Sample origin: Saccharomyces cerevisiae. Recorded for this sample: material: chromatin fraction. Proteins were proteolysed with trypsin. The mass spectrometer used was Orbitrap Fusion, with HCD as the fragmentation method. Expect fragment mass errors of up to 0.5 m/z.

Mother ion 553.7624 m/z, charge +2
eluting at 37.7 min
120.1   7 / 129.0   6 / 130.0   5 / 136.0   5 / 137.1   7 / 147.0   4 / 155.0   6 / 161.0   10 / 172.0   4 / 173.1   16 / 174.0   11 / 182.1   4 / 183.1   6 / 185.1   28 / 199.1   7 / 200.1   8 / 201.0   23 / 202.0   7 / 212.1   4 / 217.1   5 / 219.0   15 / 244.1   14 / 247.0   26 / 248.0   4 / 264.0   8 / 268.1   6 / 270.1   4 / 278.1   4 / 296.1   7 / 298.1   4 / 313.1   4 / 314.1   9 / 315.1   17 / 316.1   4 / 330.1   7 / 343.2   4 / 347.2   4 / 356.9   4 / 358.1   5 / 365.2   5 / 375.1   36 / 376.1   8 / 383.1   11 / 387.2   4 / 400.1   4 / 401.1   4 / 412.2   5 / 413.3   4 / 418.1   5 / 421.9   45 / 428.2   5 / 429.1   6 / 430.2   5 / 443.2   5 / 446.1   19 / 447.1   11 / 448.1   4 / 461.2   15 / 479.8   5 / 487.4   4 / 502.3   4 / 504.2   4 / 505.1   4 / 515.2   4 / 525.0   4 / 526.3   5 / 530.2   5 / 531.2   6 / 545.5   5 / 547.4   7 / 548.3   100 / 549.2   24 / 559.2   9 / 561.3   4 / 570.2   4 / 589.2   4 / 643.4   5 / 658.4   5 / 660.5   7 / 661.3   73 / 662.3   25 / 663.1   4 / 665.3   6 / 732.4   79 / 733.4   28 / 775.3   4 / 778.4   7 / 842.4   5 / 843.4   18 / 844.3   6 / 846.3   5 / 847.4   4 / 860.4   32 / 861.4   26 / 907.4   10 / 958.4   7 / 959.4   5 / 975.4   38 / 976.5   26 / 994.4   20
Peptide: MDQAISFER[+10.0083] (prob. 0.99)
Modified residues: a heavy SILAC label on R9; Calculated mass: 1105.5102 Da; Explained intensity: 62%; Protein: Uridylate kinase (URA6, P15700); Position in protein: 109-117; Observed mass: 1105.510 Da; Order not shown by the fragments: none
Annotation: y4 (548.3) | y6 (732.4) | y5 (661.3) | y7-H2O^2+ (421.9) | y8 (975.4) | b3 (375.1) | y7 (860.4) | y1 (185.1) | y6 isotope (733.4) | y8 isotope (976.5) | b2 (247.0) | y5 isotope (662.3) | y4 isotope (549.2) | b4 (446.1) | y7-NH3 (843.4) | a2 (219.0) | y3 (461.2) | y2 (314.1) | b5 (559.2) | b3 isotope (376.1) | immonium F (120.1) | y8-NH3 (958.4) | y2-H2O (296.1) | y7-NH3 isotope (844.3) | b4-NH3 (429.1) | b3-NH3 (358.1) | b4-H2O (428.2) | y4-H2O (530.2) | y8-NH3 isotope (959.4) | y3-H2O (443.2) | y7-H2O (842.4) | y5-H2O (643.4) | b7-H2O (775.3) | a3 (347.2)